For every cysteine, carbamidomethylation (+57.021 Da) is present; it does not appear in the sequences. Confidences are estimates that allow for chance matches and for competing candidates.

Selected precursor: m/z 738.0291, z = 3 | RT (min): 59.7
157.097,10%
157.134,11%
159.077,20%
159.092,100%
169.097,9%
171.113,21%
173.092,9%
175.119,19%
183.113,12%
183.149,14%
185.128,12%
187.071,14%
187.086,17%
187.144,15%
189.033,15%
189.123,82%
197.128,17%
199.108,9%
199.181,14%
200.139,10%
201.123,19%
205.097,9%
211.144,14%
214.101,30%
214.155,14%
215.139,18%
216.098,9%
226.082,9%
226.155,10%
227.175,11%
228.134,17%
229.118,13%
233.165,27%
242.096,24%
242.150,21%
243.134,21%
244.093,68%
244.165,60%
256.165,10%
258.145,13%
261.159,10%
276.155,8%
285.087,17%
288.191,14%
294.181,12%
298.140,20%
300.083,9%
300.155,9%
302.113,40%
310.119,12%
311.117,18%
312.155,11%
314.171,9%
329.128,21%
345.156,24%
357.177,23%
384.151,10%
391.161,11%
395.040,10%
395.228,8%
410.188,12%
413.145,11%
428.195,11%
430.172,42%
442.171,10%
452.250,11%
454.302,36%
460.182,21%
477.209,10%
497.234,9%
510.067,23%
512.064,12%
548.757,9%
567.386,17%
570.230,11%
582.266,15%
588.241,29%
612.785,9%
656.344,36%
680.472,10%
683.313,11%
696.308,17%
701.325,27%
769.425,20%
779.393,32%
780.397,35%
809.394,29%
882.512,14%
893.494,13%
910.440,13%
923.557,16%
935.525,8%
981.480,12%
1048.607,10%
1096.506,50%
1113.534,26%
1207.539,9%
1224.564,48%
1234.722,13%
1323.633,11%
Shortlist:
- SAWDQIPAEFHNLTADQVGI (prob. 90%)
Share of listed intensity explained: 19%
Bonds covered: 7 of 19
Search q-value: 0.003
Protein: Flagellar secretion chaperone FliS (flaJ, B6EJE3)
Position in protein: 117-136
Measured neutral mass: 2211.065 Da
Stretches of unproven order: S1-A2, P7-Q17, G19-I20
Ion assignments: 159.09 -> imm. W, 189.12 -> y2, 588.24 -> b5, 701.33 -> b6, 345.16 -> b3, 460.18 -> b4, 171.11 -> y2-H2O, 159.08 -> b2, 288.19 -> y3, 570.23 -> b5-H2O, 683.31 -> b6-H2O, 442.17 -> b4-H2O
Probable second peptide in the scan: AALEATLEGVTGALKDGDQVQLIGFGTFK, 4+, precursor 738.15. Ions: 256.17 -> b3, 294.18 -> y2, 395.23 -> y3, 452.25 -> y4, 656.34 -> y6, 769.43 -> y7, 882.51 -> y8

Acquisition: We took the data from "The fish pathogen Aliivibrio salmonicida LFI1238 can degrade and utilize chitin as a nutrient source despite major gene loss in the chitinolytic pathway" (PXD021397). Source organism: Aliivibrio salmonicida LFI1238. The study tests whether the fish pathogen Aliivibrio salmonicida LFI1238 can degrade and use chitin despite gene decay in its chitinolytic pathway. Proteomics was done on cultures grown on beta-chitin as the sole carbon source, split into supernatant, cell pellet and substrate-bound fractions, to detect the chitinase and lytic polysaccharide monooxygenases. Conditions of this sample: strain: LFI1238; medium: minimal medium with 1% beta-chitin as sole carbon source; time: mid-exponential phase. Protein digestion was performed with trypsin. Fragmentation: HCD; instrument: Q Exactive.